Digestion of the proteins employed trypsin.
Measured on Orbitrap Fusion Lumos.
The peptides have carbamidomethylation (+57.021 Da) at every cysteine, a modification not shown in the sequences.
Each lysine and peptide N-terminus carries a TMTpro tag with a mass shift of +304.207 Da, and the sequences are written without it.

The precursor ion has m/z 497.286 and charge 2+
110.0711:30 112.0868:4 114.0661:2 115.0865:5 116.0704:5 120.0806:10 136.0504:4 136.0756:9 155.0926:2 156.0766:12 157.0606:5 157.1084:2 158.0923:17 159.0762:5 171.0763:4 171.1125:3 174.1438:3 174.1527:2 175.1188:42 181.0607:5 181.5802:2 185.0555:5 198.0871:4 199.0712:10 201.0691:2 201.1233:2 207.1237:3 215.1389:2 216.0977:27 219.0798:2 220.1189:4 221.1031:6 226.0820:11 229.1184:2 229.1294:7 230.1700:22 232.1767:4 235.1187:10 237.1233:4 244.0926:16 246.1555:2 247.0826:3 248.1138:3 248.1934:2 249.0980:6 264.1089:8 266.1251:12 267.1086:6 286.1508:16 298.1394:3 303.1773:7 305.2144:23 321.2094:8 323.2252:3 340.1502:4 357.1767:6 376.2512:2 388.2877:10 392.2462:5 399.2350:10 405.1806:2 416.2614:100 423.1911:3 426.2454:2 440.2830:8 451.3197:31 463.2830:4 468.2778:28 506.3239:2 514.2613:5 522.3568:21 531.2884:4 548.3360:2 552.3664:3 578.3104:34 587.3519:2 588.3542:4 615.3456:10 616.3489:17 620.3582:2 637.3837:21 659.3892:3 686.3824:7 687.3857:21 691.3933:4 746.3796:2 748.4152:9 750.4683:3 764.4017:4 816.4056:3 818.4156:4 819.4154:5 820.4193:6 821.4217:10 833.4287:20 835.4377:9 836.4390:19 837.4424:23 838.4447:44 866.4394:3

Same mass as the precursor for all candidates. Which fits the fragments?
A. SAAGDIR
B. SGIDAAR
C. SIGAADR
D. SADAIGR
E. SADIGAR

Answer: E

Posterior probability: 0.95
Ion assignments: 416.2614 y4, 175.1188 y1, 578.3104 b3, 305.2144 whole tag, 158.0923 y1-17, 286.1508 y3-17, 399.2350 y4-17, 748.4152 b5, 303.1773 y3, 229.1294 y2-17, 357.1767 internal ADIG, 514.2613 y5-17, 392.2462 b1, 463.2830 b2, 112.0868 R-17 immonium, 691.3933 b4, 531.2884 y5, 246.1555 y2, 157.1084 y1-18